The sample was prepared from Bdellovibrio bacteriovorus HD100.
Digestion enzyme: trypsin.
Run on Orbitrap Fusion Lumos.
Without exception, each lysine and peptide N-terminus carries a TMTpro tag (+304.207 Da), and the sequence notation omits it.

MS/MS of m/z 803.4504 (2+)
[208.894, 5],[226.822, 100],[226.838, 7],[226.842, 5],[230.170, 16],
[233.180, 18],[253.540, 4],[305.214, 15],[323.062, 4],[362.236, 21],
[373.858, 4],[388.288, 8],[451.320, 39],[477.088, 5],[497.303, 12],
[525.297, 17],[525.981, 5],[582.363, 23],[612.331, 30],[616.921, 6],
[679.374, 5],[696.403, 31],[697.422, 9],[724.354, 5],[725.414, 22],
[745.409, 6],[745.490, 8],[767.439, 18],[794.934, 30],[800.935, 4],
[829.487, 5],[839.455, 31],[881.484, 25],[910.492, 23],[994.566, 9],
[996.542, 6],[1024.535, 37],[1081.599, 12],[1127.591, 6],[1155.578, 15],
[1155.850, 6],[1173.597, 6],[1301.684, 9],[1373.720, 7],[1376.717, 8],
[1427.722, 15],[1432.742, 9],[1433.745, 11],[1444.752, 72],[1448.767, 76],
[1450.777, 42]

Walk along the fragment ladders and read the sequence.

The neutral mass is 1604.886 Da for the 2+ precursor at m/z 803.4504.

y series, read from the C-terminus, starting from water plus a proton (19.018):
y1 451.320: +432.302 = K(+304.21)
y2 582.363: +131.043 = M
y3 696.403: +114.040 = N
y4 767.439: +71.036 = A
y5 881.484: +114.045 = N
y6 994.566: +113.082 = L/I
y7 1081.599: +87.033 = S
Subtract the last y ion from the whole peptide (MH+): 524.29 = a gap that fits G + Y, after taking off the terminal +304.21 (order open)

b series, read from the N-terminus, starting from a proton (1.007):
b1 362.236: +361.229 = G with the terminal +304.21
b2 525.297: +163.061 = Y
b3 612.331: +87.034 = S
b4 725.414: +113.083 = L/I
b5 839.455: +114.041 = N
b6 910.492: +71.037 = A
b7 1024.535: +114.043 = N
b8 1155.578: +131.043 = M
What is left from the last b ion to MH+ less water: 432.30 = K(+304.21)

GYSLNANMK, calculated mass 1604.884 Da, is the peptide that was matched. These steps cannot tell L from I.

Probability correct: 0.99
Fragment matches: y1 (451.320); y2 (582.363); y3 (696.403); y4 (767.439); y5 (881.484); y6 (994.566); y7 (1081.599); b1 (362.236); b2 (525.297); b3 (612.331); b4 (725.414); b5 (839.455); b6 (910.492); b7 (1024.535); b8 (1155.578); y3-NH3 (679.374); a2 (497.303); a4 (697.422); a7 (996.542); p-NH3²⁺ (794.934); intact tag (305.214)